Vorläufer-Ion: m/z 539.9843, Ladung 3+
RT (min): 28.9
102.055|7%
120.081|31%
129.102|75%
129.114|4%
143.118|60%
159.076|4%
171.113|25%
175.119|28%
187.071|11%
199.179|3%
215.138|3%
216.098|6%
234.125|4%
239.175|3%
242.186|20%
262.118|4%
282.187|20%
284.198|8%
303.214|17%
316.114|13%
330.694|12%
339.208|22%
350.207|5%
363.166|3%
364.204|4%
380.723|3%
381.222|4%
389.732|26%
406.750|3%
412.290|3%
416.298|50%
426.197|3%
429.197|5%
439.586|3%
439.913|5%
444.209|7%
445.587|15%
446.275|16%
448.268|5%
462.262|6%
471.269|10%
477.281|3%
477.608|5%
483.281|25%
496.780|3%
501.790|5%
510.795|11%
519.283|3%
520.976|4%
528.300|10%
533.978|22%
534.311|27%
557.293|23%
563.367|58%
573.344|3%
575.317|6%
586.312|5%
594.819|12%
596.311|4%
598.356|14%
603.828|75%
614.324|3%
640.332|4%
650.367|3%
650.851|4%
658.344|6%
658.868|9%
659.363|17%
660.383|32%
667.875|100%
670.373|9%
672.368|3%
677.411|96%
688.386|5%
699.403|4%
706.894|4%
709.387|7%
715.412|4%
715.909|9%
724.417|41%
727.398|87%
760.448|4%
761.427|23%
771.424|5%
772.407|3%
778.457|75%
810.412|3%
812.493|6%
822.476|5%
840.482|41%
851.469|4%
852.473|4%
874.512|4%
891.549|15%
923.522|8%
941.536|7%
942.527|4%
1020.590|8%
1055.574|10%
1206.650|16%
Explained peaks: 175.12 y1 | 303.21 y2 | 416.30 y3 | 563.37 y4 | 282.19 y4++ | 677.41 y5 | 339.21 y5++ | 778.46 y6 | 389.73 y6++ | 891.55 y7 | 446.28 y7++ | 1020.59 y8 | 510.80 y8++ | 575.32 y9++ | 1206.65 y10 | 603.83 y10++ | 667.88 y11++ | 445.59 y11+++ | 724.42 y12++ | 483.28 y12+++ | 520.98 y13+++ | 171.11 b2 | 284.20 b3 | 412.29 b4 | 598.36 b6 | 727.40 b7 | 364.20 b7++ | 840.48 b8 | 941.54 b9 | 471.27 b9++ | 1055.57 b10 | 660.38 y5-NH3 | 330.69 y5-NH3++ | 760.45 y6-H2O | 761.43 y6-NH3 | 380.72 y6-H2O++ | 381.22 y6-NH3++ | 874.51 y7-NH3 | 501.79 y8-H2O++ | 594.82 y10-H2O++ | 658.87 y11-H2O++ | 659.36 y11-NH3++ | 715.41 y12-H2O++ | 715.91 y12-NH3++ | 709.39 b7-H2O | 822.48 b8-H2O | 923.52 b9-H2O | 462.26 b9-H2O++ | 519.28 b10-H2O++ | 143.12 a2 | 699.40 a7 | 812.49 a8 | 533.98 p-H2O+++ | 534.31 p-NH3+++ | 159.08 int(GE-CO) | 187.07 int(GE) | 215.14 int(LT) | 216.10 int(TN) | 234.13 int(NF-CO) | 242.19 int(LK) | 262.12 int(NF) | 316.11 int(GEE) | 363.17 int(TNF) | 429.20 int(GEEL) | 444.21 int(KGEE) | 102.06 E immonium | 120.08 F immonium | 129.11 R immonium
Top candidate: GLLKGEELTNFIKR
Est. probability: 99%
PTMs: none
Chemical formula: C73H124N20O21
Error: +3.8 ppm
Share of listed intensity explained: 86%
Cleavages seen: 13 of 13
Protein: Chaperone protein HtpG (Celly_0492, F0R9Z8)
Location: 610-623
Taxon: Cellulophaga lytica
Measured neutral mass: 1616.931 Da

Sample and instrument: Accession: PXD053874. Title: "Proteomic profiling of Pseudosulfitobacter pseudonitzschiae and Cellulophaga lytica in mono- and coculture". Organisms in this study: Cellulophaga lytica and Pseudosulfitobacter pseudonitzschiae. Conditions of this sample: material: cells from agar colonies; medium: RMAR agar (1.2% agar). Proteins were digested with trypsin. Data were collected with HCD fragmentation on Orbitrap Exploris 480.